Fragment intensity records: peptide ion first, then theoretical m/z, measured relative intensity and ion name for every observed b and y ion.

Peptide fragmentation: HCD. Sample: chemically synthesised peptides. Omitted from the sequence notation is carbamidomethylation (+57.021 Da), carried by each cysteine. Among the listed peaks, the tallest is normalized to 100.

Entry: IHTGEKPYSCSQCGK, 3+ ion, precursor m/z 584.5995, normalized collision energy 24
204.13 1 y2
251.15 34 b2
352.20 5 b3
463.74 1 b8²⁺
538.26 1 b5
543.72 6 y9²⁺
579.26 52 y5
587.27 1 b10²⁺
607.77 3 y10²⁺
666.36 1 b6
672.29 1 y11²⁺
700.80 13 y12²⁺
739.29 1 y6
751.32 100 y13²⁺
803.34 1 b14²⁺
819.85 3 y14²⁺
826.32 3 y7
989.38 1 y8
1086.43 5 y9

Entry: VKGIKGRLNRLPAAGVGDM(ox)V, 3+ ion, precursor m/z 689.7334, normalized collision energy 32
118.09 8 y1
228.17 10 b2
265.12 12 y2
380.15 2 y3
561.86 5 b10²⁺
702.45 6 b13²⁺
737.97 7 b14²⁺
766.48 10 b15²⁺
771.41 3 y15²⁺
816.02 20 b16²⁺
835.46 7 y16²⁺
844.53 14 b17²⁺
902.04 100 b18²⁺
920.51 46 y18²⁺
975.56 19 b19²⁺
984.56 7 y19²⁺

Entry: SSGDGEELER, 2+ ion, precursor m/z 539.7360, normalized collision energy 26
175.07 43 b2
175.12 14 y1
232.09 2 b3
304.16 12 y2
347.12 11 b4
417.25 18 y3
424.19 10 y7²⁺
452.70 26 y8²⁺
496.22 23 y9²⁺
546.29 31 y4
675.33 14 y5
732.35 47 y6
847.38 35 y7
904.40 100 y8
991.43 6 y9